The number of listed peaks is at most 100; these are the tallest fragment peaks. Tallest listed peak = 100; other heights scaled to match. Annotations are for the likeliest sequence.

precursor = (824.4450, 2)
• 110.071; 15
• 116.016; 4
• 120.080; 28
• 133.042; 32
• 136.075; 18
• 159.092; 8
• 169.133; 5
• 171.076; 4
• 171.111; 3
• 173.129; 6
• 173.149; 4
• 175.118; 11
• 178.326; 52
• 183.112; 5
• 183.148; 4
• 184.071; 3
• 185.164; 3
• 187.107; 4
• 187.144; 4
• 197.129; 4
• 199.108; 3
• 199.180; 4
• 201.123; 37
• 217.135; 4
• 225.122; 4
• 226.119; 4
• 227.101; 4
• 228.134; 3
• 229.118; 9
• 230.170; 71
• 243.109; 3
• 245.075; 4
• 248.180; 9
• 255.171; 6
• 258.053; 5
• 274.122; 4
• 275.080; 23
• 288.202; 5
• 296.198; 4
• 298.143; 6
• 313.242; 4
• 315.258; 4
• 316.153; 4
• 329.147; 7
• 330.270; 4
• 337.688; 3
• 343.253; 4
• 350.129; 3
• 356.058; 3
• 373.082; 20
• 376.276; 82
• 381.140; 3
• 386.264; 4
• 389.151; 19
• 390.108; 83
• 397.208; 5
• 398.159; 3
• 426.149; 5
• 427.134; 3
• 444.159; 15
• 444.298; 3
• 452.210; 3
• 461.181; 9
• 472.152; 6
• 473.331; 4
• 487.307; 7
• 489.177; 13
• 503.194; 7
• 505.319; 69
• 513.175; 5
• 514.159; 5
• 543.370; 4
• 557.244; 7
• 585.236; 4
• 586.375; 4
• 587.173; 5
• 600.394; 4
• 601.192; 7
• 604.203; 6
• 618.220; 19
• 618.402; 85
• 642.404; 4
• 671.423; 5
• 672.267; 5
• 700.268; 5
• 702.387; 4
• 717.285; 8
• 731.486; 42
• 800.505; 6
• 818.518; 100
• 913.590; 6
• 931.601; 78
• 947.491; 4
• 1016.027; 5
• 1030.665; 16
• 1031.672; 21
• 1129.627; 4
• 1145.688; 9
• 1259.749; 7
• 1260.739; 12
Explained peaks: 133.042 imm(C(cam)), 201.123 a2, 229.118 b2, 230.170 tag ion, 274.122 internal IC(+57.02), 275.080 internal C(+57.02)N, 329.147 internal NDV, 376.276 y1, 389.151 b3, 390.108 internal C(+57.02)ND, 487.307 y2-18, 489.177 internal C(+57.02)NDV, 503.194 b4, 505.319 y2, 600.394 y3-18, 601.192 b5-17, 618.220 b5, 618.402 y3, 700.268 b6-17, 717.285 b6, 731.486 y4, 800.505 y5-18, 818.518 y5, 913.590 y6-18, 931.601 y6, 1030.665 y7, 1031.672 y7 M+1, 1145.688 y8, 1259.749 y9
Suggested sequence: DIC(+57.02)NDVLSLLEK(+229.16), 0.99
Modifications: carbamidomethylation on C3 and a TMT 6/10/11-plex tag on K12 | Chemical formula: C68[13C]4H123N16[15N]O24S | Calculated monoisotopic mass: 1646.8752 Da | Mass error: +0.1 ppm | Cleavages seen: 10 of 11 | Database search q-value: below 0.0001 | Precursor neutral mass: 1646.875 Da

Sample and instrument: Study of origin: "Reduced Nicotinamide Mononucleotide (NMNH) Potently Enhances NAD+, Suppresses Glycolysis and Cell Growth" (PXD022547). Organism(s): Homo sapiens. Sample details: material: cultured cells. Protease: trypsin. Data were collected with HCD fragmentation on Orbitrap Fusion Lumos.